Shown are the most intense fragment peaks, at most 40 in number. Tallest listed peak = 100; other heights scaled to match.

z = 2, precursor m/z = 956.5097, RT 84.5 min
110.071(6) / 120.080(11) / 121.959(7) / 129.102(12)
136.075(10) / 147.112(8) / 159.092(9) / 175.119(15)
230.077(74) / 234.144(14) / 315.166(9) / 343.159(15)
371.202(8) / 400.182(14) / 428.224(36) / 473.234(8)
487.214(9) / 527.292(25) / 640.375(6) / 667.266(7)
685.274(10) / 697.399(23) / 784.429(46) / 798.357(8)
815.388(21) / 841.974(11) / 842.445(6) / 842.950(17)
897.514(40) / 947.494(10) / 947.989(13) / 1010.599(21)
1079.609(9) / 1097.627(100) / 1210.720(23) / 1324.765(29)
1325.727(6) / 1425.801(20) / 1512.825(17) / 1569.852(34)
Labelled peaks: 110.07 [H immonium] | 129.10 [y1-18] | 147.11 [y1] | 230.08 [b2] | 234.14 [y2] | 315.17 [a3] | 343.16 [b3] | 371.20 [y3] | 400.18 [b4] | 428.22 [y4] | 487.21 [b5] | 527.29 [y5] | 640.38 [y6] | 685.27 [b7-17] | 697.40 [y7] | 784.43 [y8] | 798.36 [b8-17] | 815.39 [b8] | 841.97 [y17^2+] | 897.51 [y9] | 947.49 [parent-18^2+] | 947.99 [parent-17^2+] | 1010.60 [y10] | 1079.61 [y11-18] | 1097.63 [y11] | 1210.72 [y12] | 1324.77 [y13] | 1425.80 [y14] | 1512.83 [y15] | 1569.85 [y16]
Leading candidate: DNIGSTNISLLSGIVGHSK
How sure: high, 99%
Molecular formula: C81H138N24O29
Precursor error: -0.7 ppm
Matched intensity: 87%
Bond coverage: 17 of 18
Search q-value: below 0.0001
Residues whose order the peaks leave open: D1-N2

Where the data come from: The origin of the sample is Marchantia polymorpha. The sample: run type: fraction series; material: thallus with rhizoids; pooled conditions: Tak-1, Tak-2, Mpfer-1, Mpmri-1; extract: strong cation exchange fractionation; fraction: SCX fraction 8. The digesting enzyme was trypsin. Spectra were recorded on Q Exactive Plus using HCD fragmentation.